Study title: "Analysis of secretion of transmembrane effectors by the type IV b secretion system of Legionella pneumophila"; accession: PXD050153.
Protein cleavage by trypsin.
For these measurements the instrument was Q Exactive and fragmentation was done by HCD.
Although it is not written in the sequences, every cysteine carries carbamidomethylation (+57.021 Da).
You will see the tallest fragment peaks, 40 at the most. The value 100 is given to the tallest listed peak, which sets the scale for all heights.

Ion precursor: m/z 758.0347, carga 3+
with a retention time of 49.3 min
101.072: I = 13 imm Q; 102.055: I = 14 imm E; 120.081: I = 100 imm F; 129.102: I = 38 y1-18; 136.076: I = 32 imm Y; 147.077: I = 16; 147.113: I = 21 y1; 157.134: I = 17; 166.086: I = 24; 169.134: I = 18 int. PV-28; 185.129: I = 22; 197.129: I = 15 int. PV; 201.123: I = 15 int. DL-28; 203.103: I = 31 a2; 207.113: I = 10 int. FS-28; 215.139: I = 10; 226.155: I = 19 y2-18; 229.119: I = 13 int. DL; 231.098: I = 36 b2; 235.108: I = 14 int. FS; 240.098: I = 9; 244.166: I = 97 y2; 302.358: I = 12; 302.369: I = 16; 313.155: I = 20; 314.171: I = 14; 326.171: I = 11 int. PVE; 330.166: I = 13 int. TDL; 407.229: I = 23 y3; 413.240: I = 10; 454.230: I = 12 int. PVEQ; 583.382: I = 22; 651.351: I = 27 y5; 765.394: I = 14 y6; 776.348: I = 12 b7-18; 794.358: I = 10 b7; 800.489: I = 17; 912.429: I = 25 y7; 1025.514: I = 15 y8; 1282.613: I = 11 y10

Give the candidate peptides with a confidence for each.
1) TETDLFSPVEQIM[Oxidation]NPFYPK [very strong]

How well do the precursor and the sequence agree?
Theory gives m/z 758.0329; the error is then +2.3 ppm.

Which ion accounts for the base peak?
It is imm F at m/z 120.081: the immonium ion of phenylalanine.